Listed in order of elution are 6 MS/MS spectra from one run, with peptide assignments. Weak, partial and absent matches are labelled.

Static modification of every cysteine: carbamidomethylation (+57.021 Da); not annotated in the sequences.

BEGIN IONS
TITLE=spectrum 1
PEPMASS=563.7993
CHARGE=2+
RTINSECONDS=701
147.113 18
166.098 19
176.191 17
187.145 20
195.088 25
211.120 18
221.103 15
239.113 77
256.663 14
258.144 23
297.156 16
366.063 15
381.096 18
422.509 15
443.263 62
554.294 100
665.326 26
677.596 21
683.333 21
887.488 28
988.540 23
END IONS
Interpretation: HTITTEPAQK with an M+1 precursor
Reliability: secure, 99%
Formula: C48H80N14O17
Protein: SrfA-induced gene J protein (sigJ, Q6TMJ3)
Location: 79-88
Annotated peaks: [(147.113, "y1 +K"), (443.263, "y4 +PAQ"), (887.488, "y8"), (988.540, "y9 +T"), (239.113, "b2 +HT"), (554.294, "b5 +ITT"), (683.333, "b6 +E"), (258.144, "y2-NH3"), (221.103, "b2-H2O"), (665.326, "b6-H2O"), (211.120, "a2"), (297.156, "int PAQ")]

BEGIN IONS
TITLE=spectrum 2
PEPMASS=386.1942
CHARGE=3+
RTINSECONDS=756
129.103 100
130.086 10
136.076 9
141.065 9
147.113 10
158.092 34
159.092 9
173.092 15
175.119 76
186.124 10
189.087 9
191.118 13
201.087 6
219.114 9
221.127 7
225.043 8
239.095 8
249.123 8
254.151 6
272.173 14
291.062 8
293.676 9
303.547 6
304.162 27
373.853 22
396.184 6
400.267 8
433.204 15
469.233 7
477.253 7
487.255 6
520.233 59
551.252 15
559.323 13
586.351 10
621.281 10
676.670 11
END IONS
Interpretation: GKTFTTSEER with an M+1 precursor
Reliability: secure, 99%
Formula: C48H78N14O19
Protein: Nuclear pore complex protein nup54 (nup54, Q55BX5)
Location: 342-351
Annotated peaks: [(175.119, "y1 +R"), (304.162, "y2 +E"), (433.204, "y3 +E"), (520.233, "y4 +S"), (621.281, "y5 +T"), (186.124, "b2 +GK"), (158.092, "y1-NH3")]

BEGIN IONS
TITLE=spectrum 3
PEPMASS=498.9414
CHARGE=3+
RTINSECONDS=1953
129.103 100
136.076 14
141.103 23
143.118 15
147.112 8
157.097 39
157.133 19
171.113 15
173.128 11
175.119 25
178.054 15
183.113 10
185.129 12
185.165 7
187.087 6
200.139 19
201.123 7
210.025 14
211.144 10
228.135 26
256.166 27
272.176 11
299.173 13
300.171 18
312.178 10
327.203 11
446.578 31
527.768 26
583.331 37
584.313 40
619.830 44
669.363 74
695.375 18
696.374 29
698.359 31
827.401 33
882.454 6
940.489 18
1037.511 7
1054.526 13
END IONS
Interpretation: GVVAINLEDGTIHR with an M+1 precursor
Reliability: secure, 99%
Formula: C64H108N20O21
Protein: Succinate dehydrogenase [ubiquinone] flavoprotein subunit, mitochondrial (sdhA, Q9U3X4)
Location: 211-224
Annotated peaks: [(175.119, "y1 +R"), (312.178, "y2 +H"), (583.331, "y5 +GTI"), (698.359, "y6 +D"), (827.401, "y7 +E"), (940.489, "y8 +L"), (1054.526, "y9 +N"), (527.768, "y9²⁺"), (584.313, "y10²⁺ +I"), (619.830, "y11²⁺ +A"), (669.363, "y12²⁺ +V"), (446.578, "y12³⁺"), (157.097, "b2 +GV"), (256.166, "b3 +V"), (327.203, "b4 +A"), (1037.511, "y9-NH3"), (129.103, "a2"), (143.118, "int VA-CO"), (157.133, "int AI-CO"), (171.113, "int VA"), (185.129, "int AI"), (200.139, "int IN-CO"), (228.135, "int IN"), (299.173, "int AIN")]

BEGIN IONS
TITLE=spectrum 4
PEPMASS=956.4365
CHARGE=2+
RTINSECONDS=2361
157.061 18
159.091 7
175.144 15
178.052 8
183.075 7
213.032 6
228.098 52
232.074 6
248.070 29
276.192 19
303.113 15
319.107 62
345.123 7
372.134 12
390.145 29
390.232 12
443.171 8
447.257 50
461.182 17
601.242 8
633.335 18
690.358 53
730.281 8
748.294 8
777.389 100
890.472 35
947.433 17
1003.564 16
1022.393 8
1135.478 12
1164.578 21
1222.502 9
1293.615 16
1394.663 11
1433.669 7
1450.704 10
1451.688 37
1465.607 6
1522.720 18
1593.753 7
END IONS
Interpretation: KDRDNYNNN(deam)SGGGGSSIR
Reliability: uncertain, 55%
Annotated peaks: [(633.335, "y7"), (690.358, "y8 +G"), (777.389, "y9 +S"), (1135.478, "b9"), (947.433, "precursor-H2O²⁺")]

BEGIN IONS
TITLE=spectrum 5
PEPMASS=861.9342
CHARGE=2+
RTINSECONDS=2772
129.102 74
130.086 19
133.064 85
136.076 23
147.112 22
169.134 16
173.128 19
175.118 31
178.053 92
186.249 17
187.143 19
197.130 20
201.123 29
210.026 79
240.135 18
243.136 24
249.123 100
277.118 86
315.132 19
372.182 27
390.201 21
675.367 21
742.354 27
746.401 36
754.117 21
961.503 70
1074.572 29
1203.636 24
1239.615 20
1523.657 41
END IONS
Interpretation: EFLEELTNATNEAIK with an M+1 precursor
Reliability: secure, 99%
Formula: C75H120N18O28
Protein: Calcium-binding protein 4b (cbpD2, Q9GYD9)
Location: 6-20
Annotated peaks: [(147.112, "y1 +K"), (675.367, "y6"), (746.401, "y7 +A"), (961.503, "y9 +TN"), (1074.572, "y10 +L"), (1203.636, "y11 +E"), (277.118, "b2 +EF"), (390.201, "b3 +L"), (129.102, "y1-H2O"), (130.086, "y1-NH3"), (249.123, "a2"), (315.132, "int NEA")]

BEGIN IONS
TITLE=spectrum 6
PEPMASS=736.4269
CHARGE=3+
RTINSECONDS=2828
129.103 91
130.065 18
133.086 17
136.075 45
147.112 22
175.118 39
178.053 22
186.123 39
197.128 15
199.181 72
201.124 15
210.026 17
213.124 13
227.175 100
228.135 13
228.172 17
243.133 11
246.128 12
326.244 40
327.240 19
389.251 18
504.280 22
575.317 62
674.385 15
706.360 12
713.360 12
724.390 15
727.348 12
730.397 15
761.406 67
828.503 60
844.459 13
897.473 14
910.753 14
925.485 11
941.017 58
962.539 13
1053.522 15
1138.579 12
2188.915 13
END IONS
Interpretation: ILVPGGTSGIQINQPVCIIVK with an M+1 precursor
Reliability: uncertain, 60%
Annotated peaks: [(147.112, "y1 +K"), (828.503, "y7"), (941.017, "y18²⁺"), (227.175, "b2 +IL"), (326.244, "b3 +V"), (129.103, "y1-H2O"), (228.172, "y2-H2O"), (199.181, "a2")]

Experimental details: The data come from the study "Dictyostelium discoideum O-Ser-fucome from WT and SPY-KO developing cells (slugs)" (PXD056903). Taxon: Dictyostelium discoideum. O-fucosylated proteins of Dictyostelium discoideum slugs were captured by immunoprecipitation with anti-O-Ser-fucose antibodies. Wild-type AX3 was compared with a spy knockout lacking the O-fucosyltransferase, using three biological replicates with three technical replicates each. Conditions of this sample: strain: AX3; genotype: wild type; treatment: immunoprecipitation with anti-O-Ser-fucose antibody; extract: anti-FOS immunoprecipitate. Digested with trypsin. The instrument in this experiment was Q Exactive Plus; ions were fragmented by HCD.